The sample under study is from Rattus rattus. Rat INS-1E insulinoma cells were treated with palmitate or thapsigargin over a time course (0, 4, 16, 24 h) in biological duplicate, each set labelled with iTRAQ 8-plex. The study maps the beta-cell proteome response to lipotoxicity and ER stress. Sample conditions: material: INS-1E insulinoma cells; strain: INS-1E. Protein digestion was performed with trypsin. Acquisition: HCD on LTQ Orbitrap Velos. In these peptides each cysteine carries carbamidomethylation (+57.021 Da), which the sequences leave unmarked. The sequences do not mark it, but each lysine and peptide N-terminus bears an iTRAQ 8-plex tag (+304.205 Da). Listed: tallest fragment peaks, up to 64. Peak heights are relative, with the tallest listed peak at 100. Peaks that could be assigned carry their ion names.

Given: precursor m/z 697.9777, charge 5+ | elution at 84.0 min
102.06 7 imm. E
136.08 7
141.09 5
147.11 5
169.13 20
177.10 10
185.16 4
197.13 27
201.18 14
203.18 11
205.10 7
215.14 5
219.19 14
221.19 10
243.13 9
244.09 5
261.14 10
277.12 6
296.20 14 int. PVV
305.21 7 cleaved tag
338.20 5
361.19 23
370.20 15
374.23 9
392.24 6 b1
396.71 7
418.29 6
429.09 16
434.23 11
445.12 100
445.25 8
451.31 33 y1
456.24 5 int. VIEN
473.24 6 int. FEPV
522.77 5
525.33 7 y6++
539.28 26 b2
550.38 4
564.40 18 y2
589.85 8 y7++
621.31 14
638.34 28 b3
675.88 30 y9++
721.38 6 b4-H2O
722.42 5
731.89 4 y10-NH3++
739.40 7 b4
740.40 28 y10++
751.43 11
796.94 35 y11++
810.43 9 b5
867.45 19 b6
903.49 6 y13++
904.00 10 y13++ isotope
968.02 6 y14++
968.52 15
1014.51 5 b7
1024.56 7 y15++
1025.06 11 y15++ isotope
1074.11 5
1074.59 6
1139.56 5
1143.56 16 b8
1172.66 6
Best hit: SM[Oxidation]VTAGFEPVVIENVLEGDELRTDLK (prob. 99%)
Calculated monoisotopic mass: 3484.8585 Da
Error: -1.8 ppm
Intensity explained: 45%
Cleavages seen: 18 of 25
Protein: O-phosphoseryl-tRNA(Sec) selenium transferase (Sepsecs, A6IJH3)
Neutral mass: 3484.852 Da
Order taken from the database: P9-V11, N14-V15, G18-D19, L21-D24